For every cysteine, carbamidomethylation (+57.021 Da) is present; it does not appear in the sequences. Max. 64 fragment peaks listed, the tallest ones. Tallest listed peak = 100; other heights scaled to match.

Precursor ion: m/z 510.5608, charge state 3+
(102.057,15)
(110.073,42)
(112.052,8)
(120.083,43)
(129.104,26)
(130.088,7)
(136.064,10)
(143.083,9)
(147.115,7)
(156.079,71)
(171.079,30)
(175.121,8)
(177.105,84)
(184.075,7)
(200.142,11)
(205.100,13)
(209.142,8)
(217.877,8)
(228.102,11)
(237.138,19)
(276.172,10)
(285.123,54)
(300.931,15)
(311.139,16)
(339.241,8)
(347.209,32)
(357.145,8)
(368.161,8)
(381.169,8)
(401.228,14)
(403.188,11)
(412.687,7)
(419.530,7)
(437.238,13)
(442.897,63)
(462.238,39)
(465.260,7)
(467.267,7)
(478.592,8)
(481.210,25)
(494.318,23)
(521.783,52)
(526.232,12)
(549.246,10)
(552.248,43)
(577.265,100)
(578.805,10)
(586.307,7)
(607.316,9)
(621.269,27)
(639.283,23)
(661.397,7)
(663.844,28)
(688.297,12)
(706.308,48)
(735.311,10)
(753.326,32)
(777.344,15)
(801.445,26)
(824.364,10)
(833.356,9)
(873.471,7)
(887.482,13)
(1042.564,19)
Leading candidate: HVEDASNAEDDATR, high, 99%
PTMs: none; Theoretical neutral mass: 1528.6390 Da; Matched intensity: 41%; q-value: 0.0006; Organism: Brochothrix thermosphacta; Stretches of unproven order: H1-V2, E3-D4
Ion assignments: y1 (175.121); y2 (276.172); y3 (347.209); y4 (462.238); y5 (577.265); y6 (706.308); y7 (777.344); b2 (237.138); b4 (481.210); b5 (552.248); b6 (639.283); b7 (753.326); b8 (824.364); b8++ (412.687); y6-H2O (688.297); b6-H2O (621.269); b6-H2O++ (311.139); b7-H2O (735.311); b7-H2O++ (368.161); a2 (209.142); Imm-E (102.057); Imm-H (110.073)

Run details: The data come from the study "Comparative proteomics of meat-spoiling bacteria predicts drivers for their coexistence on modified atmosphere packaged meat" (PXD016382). Experimental condition: material: bacterial cells; medium: meat simulation medium; time: exponential growth phase. The enzyme used for digestion was trypsin. Recorded with HCD fragmentation (instrument: Q Exactive HF-X).